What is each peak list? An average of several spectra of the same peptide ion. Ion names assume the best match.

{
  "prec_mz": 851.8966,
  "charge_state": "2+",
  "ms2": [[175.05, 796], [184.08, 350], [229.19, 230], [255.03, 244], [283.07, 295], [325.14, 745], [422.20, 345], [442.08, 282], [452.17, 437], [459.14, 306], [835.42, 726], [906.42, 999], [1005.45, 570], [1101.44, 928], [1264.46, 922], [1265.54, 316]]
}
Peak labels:
175.05	y1+
1101.44	y8+
1264.46	y9+
325.14	b3+
422.20	b4-NH3+
184.08	a2+
1265.54	y9+ isotope
Match: NPLNYDSWFDYIR
Est. probability: 90%
Other possibilities: n/a
Mods: none | Monoisotopic mass: 1701.7787 Da | Matched intensity: 52% | Order taken from the database: N1-L3, D6-I12

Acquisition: Material from Zea mays was analysed. The data were collected using HCD fragmentation. Fragment masses are of low resolution, good to about 0.5 m/z.